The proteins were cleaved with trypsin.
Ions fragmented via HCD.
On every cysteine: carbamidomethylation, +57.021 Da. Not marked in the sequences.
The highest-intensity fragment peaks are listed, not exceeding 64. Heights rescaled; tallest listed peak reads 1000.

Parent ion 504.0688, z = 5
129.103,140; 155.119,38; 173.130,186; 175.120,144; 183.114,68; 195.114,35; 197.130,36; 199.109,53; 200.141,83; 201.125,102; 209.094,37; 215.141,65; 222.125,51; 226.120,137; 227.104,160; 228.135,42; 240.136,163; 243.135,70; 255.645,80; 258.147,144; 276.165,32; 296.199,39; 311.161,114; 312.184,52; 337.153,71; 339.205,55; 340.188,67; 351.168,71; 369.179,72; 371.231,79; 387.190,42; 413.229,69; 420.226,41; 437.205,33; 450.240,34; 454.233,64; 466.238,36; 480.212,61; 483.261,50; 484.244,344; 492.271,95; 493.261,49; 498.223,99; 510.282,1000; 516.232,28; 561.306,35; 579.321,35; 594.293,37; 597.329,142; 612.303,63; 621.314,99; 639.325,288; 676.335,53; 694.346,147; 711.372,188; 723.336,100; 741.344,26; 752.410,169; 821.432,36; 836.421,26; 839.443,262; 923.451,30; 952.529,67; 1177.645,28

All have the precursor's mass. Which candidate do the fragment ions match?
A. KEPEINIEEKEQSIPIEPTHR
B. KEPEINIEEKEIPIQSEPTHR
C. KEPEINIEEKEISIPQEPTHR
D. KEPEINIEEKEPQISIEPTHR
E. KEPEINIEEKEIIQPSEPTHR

Final answer: D, KEPEINIEEKEPQISIEPTHR. Series b and y, matched ions: 12 for A, 11 for B, 11 for C, 15 for D and 11 for E.

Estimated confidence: almost certain, 99%
Ions assigned:
- 175.120: y1
- 312.184: y2
- 413.229: y3
- 510.282: y4
- 255.645: y4++
- 639.325: y5
- 752.410: y6
- 839.443: y7
- 420.226: y7++
- 952.529: y8
- 1177.645: y10
- 258.147: b2
- 484.244: b4
- 597.329: b5
- 711.372: b6
- 492.271: y4-H2O
- 493.261: y4-NH3
- 621.314: y5-H2O
- 311.161: y5-H2O++
- 821.432: y7-H2O
- 240.136: b2-H2O
- 579.321: b5-H2O
- 694.346: b6-NH3
- 173.130: internal-IS-CO
- 183.114: internal-IS-H2O
- 199.109: internal-PT
- 200.141: internal-IN-CO
- 201.125: internal-IS
- 209.094: internal-EP-H2O
- 215.141: internal-EI-CO
- 226.120: internal-PQ
- 227.104: internal-EP
- 228.135: internal-IN
- 243.135: internal-EI
- 339.205: internal-PQI
- 340.188: internal-PEI
- 369.179: internal-EEK-H2O
- 387.190: internal-EEK
- 454.233: internal-PEIN
- 483.261: internal-KEPQ
- 516.232: internal-EEKE